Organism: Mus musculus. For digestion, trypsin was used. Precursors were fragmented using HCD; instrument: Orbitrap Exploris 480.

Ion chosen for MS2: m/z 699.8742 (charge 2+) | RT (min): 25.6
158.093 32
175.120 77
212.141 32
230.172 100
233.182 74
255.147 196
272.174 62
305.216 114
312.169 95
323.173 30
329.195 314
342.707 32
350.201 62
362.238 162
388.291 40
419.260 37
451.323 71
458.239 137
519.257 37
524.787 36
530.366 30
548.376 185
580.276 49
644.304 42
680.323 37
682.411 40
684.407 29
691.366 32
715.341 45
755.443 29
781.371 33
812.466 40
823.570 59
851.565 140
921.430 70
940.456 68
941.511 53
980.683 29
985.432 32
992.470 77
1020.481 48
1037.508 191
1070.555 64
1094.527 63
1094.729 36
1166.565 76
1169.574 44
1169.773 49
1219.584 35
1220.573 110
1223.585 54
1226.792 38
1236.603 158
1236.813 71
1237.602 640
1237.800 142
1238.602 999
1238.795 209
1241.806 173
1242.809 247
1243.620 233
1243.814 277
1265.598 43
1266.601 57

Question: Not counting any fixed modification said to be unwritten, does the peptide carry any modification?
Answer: Yes, this peptide carries a TMTpro tag on the N-terminus.

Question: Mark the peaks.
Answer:
mz,ion
329.195,y3+
255.147,y2-NH3+
1037.508,y10+
362.238,b1+
458.239,y4+
305.216,intact tag
312.169,y3-NH3+
175.120,y1+
940.456,y9+
1070.555,b8+
272.174,y2+
941.511,b7+
580.276,internal-PPQAGE
1020.481,y10-NH3+
715.341,y7+
644.304,y6+
812.466,b6+
519.257,y10++
158.093,y1-NH3+
691.366,prec-NH3++
323.173,internal-PPQ
755.443,b5+
684.407,b4+

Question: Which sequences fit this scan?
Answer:
- (tmtpro)-GPPQAGEEGPR, 0.99

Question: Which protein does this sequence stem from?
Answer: non-specific serine/threonine protein kinase (Lmtk3, A0A3B2WCD2), residues 1111 to 1121.

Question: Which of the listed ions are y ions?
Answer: y1, y2, y3, y4, y6, y7, y9 and y10.